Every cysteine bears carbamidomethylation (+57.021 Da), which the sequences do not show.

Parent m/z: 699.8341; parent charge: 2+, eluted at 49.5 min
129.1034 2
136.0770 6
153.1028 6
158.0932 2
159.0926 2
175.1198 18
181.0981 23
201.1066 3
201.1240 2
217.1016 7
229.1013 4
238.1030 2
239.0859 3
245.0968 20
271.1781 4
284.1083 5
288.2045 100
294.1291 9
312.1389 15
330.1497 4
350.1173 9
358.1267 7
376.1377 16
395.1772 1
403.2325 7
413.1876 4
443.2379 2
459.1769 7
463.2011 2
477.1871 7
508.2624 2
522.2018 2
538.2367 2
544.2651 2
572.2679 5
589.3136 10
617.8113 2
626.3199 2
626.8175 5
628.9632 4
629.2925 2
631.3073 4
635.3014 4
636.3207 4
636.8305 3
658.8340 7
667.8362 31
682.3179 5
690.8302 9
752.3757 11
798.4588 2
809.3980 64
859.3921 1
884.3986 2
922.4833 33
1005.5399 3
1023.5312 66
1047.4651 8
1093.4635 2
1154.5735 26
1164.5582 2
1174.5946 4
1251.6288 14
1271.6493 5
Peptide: M(ox)PMTLGYWDIR (99%)
Modifications: oxidation on M1
Precursor mass error: +4.6 ppm
Intensity explained: 83%
Cleavages seen: 10 of 10
Protein match: Glutathione S-transferase Mu 5 (GSTM5, P46439)
Location: 1-11
Organism: Homo sapiens
Precursor neutral mass: 1397.654 Da
Order taken from the database: none
Peak assignments:
129.1034 2 ?
136.0770 6 imm. Y
153.1028 6 ?
158.0932 2 y1-NH3
159.0926 2 imm. W
175.1198 18 y1
181.0981 23 b2-CH4SO
201.1066 3 internal PM-CO
201.1240 2 ?
217.1016 7 a2
229.1013 4 internal PM
238.1030 2 ?
239.0859 3 ?
245.0968 20 b2
271.1781 4 y2-NH3
284.1083 5 ?
288.2045 100 y2
294.1291 9 ?
312.1389 15 b3-CH4SO
330.1497 4 internal PMT
350.1173 9 ?
358.1267 7 b3-H2O
376.1377 16 b3
395.1772 1 ?
403.2325 7 y3
413.1876 4 b4-CH4SO
443.2379 2 internal PMTL
459.1769 7 b4-H2O
463.2011 2 ?
477.1871 7 b4
508.2624 2 ?
522.2018 2 internal GYWD
538.2367 2 ?
544.2651 2 ?
572.2679 5 ?
589.3136 10 y4
617.8113 2 ?
626.3199 2 y10++
626.8175 5 ?
628.9632 4 ?
629.2925 2 ?
631.3073 4 ?
635.3014 4 ?
636.3207 4 ?
636.8305 3 ?
658.8340 7 ?
667.8362 31 parent-CH4SO++
682.3179 5 ?
690.8302 9 parent-H2O++
752.3757 11 y5
798.4588 2 ?
809.3980 64 y6
859.3921 1 ?
884.3986 2 ?
922.4833 33 y7
1005.5399 3 ?
1023.5312 66 y8
1047.4651 8 b9-CH4SO
1093.4635 2 b9-H2O
1154.5735 26 y9
1164.5582 2 ?
1174.5946 4 ?
1251.6288 14 y10
1271.6493 5 ?

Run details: Sampled organism(s): Homo sapiens. Digestion of the proteins employed trypsin. The fragmentation method was HCD.